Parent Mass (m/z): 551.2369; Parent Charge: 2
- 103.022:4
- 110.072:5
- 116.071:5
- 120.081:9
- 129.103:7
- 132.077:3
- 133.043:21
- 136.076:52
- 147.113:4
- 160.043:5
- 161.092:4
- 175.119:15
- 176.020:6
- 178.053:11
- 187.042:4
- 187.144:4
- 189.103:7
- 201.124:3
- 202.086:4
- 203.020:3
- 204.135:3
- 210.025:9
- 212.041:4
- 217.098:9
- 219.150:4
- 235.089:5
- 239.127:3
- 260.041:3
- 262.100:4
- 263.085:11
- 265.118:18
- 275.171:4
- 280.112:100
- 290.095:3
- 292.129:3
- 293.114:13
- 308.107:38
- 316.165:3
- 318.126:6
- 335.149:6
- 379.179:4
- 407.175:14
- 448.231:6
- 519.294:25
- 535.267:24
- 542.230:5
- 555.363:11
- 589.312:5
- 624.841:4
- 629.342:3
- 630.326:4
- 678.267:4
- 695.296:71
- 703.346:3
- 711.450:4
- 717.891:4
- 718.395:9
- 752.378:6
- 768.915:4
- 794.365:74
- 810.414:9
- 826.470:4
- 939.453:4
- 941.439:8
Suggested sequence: C(cam)FVC(cam)SLC(cam)R, probability 99%
Mods: carbamidomethylation on C1, carbamidomethylation on C4 and carbamidomethylation on C7
Formula: C44H72N14O13S3
Monoisotopic mass: 1100.4565 Da
Precursor mass error: +2.5 ppm
Explained intensity: 56%
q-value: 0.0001
Source protein: Actin-binding LIM protein 3 (ABLIM3, O94929)
Explained peaks: 280.112 [a(2)], 794.365 [y(6)], 695.296 [y(5)], 308.107 [b(2)], 535.267 [y(4)], 133.043 [a(1)], 175.119 [y(1)], 407.175 [b(3)], 120.081 [imm(F)], 941.439 [y(7)], 448.231 [y(3)], 335.149 [y(2)], 318.126 [y(2)-NH3], 542.230 [parent-H2O++], 678.267 [y(5)-NH3], 379.179 [a(3)], 290.095 [b(2)-H2O], 201.124 [SL internal]

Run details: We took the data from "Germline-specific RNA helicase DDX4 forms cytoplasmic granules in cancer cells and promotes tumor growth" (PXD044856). The sample was obtained from Homo sapiens. Recorded for this sample: treatment: anti-DDX4 immunoprecipitation; extract: immunoprecipitate. Protease: trypsin. The mass spectrometer used was LTQ Orbitrap Elite, with HCD as the fragmentation method.